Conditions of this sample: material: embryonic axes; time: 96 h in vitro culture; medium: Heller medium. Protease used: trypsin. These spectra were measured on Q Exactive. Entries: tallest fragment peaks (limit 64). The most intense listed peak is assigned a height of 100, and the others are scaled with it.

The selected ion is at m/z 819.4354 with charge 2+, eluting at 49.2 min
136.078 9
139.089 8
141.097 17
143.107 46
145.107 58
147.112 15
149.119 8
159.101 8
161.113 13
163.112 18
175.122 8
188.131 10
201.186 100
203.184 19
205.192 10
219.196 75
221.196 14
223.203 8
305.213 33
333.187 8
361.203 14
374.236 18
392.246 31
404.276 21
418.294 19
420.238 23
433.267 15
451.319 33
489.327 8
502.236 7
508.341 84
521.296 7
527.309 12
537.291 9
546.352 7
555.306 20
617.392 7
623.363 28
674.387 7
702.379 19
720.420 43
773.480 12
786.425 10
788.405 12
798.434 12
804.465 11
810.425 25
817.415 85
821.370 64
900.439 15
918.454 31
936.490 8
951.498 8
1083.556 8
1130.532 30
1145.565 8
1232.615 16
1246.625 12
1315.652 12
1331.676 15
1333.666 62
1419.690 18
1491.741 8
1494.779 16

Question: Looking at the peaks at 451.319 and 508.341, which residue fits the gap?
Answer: The residue mass of glycine (G) is 57.021, which matches the gap of 57.022.

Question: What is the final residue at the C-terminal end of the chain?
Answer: Lysine (K).

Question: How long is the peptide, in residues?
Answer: Residue count: 9.

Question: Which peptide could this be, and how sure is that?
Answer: (+304.21)-SYFDTPN(+0.98)GK(+304.21)
Estimated confidence: very strong

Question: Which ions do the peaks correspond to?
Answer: 136.078 immonium Y | 305.213 intact tag | 392.246 b1 | 451.319 y1 | 508.341 y2 | 527.309 a2 | 537.291 b2-18 | 555.306 b2 | 623.363 y3 | 674.387 a3 | 702.379 b3 | 720.420 y4 | 810.425 parent-18^2 | 817.415 b4 | 900.439 b5-18 | 918.454 b5 | 936.490 y6 | 1083.556 y7 | 1130.532 b7 | 1246.625 y8